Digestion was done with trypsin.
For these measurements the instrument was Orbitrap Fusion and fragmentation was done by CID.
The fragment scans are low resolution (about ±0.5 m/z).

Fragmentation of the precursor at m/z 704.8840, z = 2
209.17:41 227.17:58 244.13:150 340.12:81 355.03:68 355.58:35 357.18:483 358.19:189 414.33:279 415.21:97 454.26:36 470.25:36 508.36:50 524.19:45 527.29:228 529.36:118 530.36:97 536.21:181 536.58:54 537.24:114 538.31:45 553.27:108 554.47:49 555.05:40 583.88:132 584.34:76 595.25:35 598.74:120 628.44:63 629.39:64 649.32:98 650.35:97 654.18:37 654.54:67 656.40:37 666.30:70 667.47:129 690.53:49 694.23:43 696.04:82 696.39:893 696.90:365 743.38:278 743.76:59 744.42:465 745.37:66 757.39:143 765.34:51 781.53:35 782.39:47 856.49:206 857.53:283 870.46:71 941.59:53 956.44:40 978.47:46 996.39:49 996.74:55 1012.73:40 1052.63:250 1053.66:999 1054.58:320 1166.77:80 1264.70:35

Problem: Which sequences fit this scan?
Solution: QDLPVIDVDPAVK
Confidence: almost certain

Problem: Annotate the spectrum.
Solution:
* 227.17 = b2-NH3
* 244.13 = b2
* 340.12 = b3-NH3
* 357.18 = b3
* 414.33 = y4
* 415.21 = y4 13C
* 454.26 = b4
* 527.29 = y10++
* 529.36 = y5
* 536.21 = b5-NH3
* 553.27 = b5
* 554.47 = b5 13C
* 628.44 = y6
* 649.32 = b6-NH3
* 666.30 = b6
* 696.04 = precursor-H2O++
* 743.38 = y7
* 781.53 = b7
* 856.49 = y8
* 978.47 = b9-NH3
* 1052.63 = y10